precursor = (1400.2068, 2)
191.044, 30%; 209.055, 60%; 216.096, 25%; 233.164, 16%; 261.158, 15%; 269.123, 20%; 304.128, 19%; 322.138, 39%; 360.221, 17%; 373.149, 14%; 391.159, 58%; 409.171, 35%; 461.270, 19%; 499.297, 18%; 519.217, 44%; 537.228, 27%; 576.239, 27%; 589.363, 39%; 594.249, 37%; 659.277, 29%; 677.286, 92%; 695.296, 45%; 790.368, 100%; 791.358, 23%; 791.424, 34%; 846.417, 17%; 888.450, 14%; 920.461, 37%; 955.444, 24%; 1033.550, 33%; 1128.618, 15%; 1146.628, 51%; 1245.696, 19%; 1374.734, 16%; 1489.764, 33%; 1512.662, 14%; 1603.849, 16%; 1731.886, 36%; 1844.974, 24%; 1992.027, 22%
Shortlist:
1. EGISQGTLFIEIDEVLLESDKTNVK with a sodium ion in place of a proton (+21.982 Da) (unlocalised), high
Measured neutral mass: 2798.399 Da
Peak identities:
191.044, 30% b2-H2O; 209.055, 60% b2; 216.096, 25% internal-SQ; 233.164, 16% internal-LF-CO; 261.158, 15% internal-LF; 269.123, 20% n/a; 304.128, 19% b3-H2O; 322.138, 39% b3; 360.221, 17% y3; 373.149, 14% n/a; 391.159, 58% b4-H2O; 409.171, 35% b4; 461.270, 19% y4; 499.297, 18% n/a; 519.217, 44% b5-H2O; 537.228, 27% b5; 576.239, 27% b6-H2O; 589.363, 39% y5; 594.249, 37% b6; 659.277, 29% n/a; 677.286, 92% b7-H2O; 695.296, 45% b7; 790.368, 100% b8-H2O; 791.358, 23% b8-NH3; 791.424, 34% y7; 846.417, 17% n/a; 888.450, 14% n/a; 920.461, 37% y8; 955.444, 24% b9; 1033.550, 33% y9; 1128.618, 15% y10-H2O; 1146.628, 51% y10; 1245.696, 19% y11; 1374.734, 16% y12; 1489.764, 33% y13; 1512.662, 14% n/a; 1603.849, 16% n/a; 1731.886, 36% y15; 1844.974, 24% y16; 1992.027, 22% y17

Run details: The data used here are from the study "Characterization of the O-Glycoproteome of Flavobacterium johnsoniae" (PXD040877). The sample was obtained from Flavobacterium johnsoniae UW101. Sample details: strain: UW101; material: soluble fraction; extract: SDS-PAGE gel bands, trypsin digest. Protease used: trypsin. Tandem mass spectra were obtained on Orbitrap Fusion Lumos.